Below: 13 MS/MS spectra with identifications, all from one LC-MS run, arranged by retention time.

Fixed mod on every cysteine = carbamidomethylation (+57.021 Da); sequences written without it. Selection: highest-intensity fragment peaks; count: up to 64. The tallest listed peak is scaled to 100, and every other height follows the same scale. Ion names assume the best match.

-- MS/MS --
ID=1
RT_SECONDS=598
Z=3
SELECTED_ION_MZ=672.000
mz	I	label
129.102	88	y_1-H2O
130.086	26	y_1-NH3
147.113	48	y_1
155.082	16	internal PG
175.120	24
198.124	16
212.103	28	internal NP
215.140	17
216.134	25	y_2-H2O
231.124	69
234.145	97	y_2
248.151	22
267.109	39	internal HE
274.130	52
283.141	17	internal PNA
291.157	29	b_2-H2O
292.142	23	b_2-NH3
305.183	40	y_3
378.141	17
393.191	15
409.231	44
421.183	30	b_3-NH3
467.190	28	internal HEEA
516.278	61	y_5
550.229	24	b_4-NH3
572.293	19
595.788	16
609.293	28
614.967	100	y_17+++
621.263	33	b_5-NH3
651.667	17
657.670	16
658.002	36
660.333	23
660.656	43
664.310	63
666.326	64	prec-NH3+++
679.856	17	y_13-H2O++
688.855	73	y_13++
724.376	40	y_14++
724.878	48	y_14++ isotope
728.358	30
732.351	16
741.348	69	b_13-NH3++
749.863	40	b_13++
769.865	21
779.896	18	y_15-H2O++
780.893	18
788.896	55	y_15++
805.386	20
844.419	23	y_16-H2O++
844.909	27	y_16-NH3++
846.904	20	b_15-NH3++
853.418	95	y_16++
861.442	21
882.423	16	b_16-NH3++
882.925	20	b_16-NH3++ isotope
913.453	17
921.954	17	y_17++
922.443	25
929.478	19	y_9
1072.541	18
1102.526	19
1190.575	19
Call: (+43.01)-KHEEAPGHRPTTNPNASK - 0.99
Molecular formula: C83H132N30O29; Matched intensity: 65%

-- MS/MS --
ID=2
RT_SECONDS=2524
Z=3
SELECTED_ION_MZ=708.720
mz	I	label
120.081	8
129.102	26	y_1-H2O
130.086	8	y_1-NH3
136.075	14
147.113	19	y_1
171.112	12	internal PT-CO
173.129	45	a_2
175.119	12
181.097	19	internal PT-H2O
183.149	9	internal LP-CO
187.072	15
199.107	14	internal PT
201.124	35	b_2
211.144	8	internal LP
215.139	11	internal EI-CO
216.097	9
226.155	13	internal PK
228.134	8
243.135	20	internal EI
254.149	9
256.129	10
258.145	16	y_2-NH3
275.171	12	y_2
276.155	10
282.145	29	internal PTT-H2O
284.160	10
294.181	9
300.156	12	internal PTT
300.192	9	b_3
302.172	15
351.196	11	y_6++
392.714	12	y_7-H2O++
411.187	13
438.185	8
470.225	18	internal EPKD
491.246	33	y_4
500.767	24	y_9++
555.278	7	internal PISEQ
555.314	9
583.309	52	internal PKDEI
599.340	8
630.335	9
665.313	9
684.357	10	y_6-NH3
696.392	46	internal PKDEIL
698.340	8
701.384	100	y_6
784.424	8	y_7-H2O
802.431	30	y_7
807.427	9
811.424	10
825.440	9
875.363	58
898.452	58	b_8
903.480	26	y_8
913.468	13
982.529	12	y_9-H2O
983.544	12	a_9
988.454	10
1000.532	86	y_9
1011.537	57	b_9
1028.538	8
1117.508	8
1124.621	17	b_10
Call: SIVEPKDEILPTTPISEQK - 0.99
Molecular formula: C94H158N22O33; Matched intensity: 75%

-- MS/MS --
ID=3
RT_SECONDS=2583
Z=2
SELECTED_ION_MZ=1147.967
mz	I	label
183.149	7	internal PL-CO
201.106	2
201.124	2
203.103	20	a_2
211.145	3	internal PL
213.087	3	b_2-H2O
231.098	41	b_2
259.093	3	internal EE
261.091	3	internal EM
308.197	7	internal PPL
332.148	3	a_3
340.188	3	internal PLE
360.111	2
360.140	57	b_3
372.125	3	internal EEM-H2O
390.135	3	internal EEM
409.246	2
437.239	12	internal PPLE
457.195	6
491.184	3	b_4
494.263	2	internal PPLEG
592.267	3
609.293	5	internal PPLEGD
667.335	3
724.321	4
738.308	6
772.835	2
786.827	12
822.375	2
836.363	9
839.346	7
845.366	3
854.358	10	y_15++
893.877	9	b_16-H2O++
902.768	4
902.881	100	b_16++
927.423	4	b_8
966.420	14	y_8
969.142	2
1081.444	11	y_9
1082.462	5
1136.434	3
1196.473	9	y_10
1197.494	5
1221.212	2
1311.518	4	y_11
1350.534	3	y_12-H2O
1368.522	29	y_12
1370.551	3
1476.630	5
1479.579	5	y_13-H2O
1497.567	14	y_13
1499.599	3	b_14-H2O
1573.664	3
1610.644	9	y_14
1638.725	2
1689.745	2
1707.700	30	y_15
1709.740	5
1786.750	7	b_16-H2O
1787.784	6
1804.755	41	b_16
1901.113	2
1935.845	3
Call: TEEMPPLEGDDDTSRMEEVD - 0.99
Molecular formula: C91H143N23O42S2; Matched intensity: 81%

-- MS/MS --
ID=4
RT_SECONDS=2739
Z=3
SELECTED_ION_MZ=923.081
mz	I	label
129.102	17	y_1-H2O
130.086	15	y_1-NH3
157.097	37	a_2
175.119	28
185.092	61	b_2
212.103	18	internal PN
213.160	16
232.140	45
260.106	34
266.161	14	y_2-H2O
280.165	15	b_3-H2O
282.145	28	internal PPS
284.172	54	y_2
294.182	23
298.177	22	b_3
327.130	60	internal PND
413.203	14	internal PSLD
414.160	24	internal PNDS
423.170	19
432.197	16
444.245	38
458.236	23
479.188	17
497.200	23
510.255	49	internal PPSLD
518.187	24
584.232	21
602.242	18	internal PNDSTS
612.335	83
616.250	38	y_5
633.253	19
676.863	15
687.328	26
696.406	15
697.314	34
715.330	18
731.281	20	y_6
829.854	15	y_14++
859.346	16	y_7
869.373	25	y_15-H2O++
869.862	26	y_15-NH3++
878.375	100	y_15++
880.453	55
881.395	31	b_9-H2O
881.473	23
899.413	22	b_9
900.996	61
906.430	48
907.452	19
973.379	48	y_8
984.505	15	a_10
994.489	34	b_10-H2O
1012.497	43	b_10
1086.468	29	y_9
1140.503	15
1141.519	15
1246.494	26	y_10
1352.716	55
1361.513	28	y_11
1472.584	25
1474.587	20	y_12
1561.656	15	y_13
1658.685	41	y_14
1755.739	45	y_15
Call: SPLPNDSTSLPPSLDCLNQDCGDHK - 0.99
Molecular formula: C113H179N33O44S2; Matched intensity: 56%

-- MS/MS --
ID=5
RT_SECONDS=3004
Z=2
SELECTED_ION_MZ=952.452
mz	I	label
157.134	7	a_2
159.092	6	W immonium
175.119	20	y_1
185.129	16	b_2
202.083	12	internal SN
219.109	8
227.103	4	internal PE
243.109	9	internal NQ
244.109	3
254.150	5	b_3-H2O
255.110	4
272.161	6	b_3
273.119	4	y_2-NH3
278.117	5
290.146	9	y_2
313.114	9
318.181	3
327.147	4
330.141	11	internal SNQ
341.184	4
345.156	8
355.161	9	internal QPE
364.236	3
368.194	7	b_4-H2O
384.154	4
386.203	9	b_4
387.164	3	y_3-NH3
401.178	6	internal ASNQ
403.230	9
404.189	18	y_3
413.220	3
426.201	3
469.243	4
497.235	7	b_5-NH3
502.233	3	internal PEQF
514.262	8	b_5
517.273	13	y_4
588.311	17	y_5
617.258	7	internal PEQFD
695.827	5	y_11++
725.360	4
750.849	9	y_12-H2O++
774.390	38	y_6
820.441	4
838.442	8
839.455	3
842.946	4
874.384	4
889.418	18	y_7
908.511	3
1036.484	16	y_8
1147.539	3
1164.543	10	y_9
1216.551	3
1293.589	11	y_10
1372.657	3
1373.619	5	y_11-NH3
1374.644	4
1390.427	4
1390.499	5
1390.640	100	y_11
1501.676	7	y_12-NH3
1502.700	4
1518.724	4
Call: LASNQPEQFDWAINDR - 0.99
Molecular formula: C83H122N24O28; Matched intensity: 76%

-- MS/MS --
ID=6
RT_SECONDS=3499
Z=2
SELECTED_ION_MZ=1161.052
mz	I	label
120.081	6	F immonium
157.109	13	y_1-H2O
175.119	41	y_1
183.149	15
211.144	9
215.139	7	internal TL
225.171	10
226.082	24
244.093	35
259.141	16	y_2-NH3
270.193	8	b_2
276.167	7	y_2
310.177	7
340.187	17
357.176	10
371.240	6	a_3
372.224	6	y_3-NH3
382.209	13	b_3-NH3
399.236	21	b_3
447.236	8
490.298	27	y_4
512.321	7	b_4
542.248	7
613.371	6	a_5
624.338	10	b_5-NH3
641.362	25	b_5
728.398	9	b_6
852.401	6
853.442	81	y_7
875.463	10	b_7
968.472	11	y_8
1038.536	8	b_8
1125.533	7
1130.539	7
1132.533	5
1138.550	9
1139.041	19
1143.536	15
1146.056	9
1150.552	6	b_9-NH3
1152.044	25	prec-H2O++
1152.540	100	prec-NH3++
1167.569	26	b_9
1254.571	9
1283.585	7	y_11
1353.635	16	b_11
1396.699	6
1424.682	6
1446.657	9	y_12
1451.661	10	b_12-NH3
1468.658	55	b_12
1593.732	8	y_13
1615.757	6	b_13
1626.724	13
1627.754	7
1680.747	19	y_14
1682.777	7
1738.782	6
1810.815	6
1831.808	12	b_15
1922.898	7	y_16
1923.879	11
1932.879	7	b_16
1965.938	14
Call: RIEIESFYEGEDFSETLTR - 0.99
Molecular formula: C102H153N25O37; Matched intensity: 68%

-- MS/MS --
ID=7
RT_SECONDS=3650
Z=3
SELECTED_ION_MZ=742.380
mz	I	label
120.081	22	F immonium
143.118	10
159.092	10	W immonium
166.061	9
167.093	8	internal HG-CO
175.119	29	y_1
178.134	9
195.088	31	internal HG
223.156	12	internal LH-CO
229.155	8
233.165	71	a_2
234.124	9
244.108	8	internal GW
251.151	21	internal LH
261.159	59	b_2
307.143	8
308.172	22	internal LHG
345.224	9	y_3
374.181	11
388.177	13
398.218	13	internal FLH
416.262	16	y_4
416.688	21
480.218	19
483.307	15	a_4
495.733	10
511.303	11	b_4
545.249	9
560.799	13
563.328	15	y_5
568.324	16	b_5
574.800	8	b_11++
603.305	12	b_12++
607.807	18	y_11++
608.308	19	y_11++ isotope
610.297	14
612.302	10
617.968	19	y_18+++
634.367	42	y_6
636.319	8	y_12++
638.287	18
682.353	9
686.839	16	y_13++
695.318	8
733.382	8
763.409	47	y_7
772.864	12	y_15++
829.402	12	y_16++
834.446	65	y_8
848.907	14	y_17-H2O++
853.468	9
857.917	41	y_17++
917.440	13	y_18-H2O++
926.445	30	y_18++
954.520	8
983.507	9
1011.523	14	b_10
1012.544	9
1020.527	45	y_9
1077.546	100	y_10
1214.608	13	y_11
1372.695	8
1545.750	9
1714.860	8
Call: IFLHGLGDTGHGWAEAFAGIR - 0.99
Molecular formula: C103H149N29O27; Matched intensity: 77%

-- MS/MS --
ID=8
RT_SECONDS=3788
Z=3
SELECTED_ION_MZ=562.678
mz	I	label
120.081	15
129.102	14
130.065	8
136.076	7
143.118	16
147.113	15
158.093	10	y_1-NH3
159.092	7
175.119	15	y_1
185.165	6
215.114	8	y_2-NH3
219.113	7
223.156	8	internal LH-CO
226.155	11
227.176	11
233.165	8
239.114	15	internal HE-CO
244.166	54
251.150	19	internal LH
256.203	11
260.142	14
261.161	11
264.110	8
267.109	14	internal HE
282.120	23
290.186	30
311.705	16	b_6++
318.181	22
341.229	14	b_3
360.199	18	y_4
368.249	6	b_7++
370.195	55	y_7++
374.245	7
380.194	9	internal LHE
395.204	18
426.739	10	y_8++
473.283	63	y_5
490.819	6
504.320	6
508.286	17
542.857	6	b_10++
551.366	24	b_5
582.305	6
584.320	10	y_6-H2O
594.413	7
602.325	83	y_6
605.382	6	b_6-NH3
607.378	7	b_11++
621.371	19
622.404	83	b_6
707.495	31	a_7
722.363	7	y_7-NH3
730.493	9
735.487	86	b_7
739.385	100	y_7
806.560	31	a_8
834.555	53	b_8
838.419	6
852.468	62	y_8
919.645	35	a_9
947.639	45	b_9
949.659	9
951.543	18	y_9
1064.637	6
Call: RALPLALVLHELGAGR - 0.99
Molecular formula: C76H132N24O19; Matched intensity: 70%

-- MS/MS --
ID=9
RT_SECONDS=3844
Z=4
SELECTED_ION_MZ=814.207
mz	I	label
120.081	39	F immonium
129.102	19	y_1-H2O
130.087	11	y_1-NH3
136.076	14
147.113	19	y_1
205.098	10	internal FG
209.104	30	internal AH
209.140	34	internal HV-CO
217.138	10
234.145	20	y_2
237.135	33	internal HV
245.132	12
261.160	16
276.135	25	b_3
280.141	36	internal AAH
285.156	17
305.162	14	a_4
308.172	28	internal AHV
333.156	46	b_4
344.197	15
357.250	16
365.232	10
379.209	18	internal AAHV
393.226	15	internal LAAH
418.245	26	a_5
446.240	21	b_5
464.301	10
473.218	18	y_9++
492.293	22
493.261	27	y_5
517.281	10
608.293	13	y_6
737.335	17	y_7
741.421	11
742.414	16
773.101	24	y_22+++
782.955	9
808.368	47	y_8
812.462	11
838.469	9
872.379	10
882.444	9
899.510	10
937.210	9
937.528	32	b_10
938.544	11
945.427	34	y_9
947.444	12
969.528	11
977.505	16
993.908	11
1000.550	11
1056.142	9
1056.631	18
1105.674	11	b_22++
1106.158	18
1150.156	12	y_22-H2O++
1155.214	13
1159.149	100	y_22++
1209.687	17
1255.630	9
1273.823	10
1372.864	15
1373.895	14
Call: GAFGILAAHVPTLQVLRPGLVVVHAEDGTTSK - 0.90
Molecular formula: C147H241N41O42; Matched intensity: 64%

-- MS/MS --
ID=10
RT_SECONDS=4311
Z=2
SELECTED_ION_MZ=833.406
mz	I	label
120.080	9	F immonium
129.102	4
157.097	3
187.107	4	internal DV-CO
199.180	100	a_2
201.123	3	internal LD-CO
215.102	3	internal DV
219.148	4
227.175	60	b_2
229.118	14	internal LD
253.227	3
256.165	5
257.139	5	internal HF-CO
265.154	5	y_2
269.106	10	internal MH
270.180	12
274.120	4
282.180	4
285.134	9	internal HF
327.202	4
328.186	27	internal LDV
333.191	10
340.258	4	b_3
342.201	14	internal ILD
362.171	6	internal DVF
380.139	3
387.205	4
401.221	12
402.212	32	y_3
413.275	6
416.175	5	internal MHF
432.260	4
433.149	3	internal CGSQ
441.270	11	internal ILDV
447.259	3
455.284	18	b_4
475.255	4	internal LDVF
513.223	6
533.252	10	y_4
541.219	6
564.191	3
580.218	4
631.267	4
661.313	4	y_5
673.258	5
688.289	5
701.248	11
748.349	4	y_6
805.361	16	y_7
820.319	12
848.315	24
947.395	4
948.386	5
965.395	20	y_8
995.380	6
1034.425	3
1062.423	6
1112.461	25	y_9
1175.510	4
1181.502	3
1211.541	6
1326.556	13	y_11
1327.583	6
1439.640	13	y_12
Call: LILDVFCGSQMHFV - 0.99
Molecular formula: C76H116N18O20S2; Matched intensity: 68%

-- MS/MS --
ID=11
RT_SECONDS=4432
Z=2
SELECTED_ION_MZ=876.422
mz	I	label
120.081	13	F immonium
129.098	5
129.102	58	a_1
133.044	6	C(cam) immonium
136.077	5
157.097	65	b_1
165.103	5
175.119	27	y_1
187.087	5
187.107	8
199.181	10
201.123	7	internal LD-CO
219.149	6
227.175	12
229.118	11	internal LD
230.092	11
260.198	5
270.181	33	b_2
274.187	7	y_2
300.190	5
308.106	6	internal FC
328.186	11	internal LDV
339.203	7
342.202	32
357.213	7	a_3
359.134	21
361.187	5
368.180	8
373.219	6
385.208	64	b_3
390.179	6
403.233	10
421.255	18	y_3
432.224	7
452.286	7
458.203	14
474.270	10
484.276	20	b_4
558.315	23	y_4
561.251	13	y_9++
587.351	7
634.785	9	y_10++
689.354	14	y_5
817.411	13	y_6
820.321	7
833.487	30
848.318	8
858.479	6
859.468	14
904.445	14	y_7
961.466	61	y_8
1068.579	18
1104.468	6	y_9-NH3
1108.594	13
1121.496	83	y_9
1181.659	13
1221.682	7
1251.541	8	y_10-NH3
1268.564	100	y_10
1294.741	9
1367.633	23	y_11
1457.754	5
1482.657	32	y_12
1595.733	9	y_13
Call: (+43.01)-ILDVFCGSQMHFVR - 0.99
Molecular formula: C77H118N22O21S2; Matched intensity: 69%

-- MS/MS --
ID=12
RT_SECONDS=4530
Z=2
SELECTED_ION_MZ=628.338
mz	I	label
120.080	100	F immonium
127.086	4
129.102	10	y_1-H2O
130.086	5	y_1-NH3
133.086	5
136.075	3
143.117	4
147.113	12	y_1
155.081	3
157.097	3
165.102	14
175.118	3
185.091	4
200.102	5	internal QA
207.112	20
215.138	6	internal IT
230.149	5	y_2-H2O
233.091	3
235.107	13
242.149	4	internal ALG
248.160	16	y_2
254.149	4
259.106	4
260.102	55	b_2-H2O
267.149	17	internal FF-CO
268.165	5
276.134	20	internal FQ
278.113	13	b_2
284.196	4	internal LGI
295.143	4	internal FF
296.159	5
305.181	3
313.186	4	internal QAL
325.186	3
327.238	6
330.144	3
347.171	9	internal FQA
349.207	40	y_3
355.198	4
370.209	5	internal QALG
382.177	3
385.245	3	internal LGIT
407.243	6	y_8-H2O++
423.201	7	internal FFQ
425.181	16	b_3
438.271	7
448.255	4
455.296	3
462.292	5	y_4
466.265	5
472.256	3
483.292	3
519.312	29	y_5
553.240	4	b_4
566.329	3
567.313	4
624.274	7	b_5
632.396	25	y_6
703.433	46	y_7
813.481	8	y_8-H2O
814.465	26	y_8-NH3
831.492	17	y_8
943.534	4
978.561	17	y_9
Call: (+43.01)-SFFQALGITTK - 0.99
Molecular formula: C58H90N14O17; Matched intensity: 78%

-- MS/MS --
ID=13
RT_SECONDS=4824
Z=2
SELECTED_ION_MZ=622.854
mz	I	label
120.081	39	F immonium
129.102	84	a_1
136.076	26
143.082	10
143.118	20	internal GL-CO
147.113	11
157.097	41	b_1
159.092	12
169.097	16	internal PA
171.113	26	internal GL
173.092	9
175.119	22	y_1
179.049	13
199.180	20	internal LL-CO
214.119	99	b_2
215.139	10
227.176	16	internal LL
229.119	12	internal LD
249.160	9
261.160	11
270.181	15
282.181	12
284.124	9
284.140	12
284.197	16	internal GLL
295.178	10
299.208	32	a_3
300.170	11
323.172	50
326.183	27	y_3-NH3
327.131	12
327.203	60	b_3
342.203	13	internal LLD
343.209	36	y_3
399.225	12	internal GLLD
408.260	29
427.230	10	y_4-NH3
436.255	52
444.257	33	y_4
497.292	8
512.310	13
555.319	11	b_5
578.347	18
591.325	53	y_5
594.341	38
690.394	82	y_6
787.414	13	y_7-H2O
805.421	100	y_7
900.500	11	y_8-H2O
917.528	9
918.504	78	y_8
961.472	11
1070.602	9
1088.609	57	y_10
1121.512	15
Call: (+43.01)-IGLLDVFTPAR - 0.99
Molecular formula: C57H93N15O16; Matched intensity: 70%

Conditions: Sample organism: Homo sapiens. Ion dissociation was performed by HCD.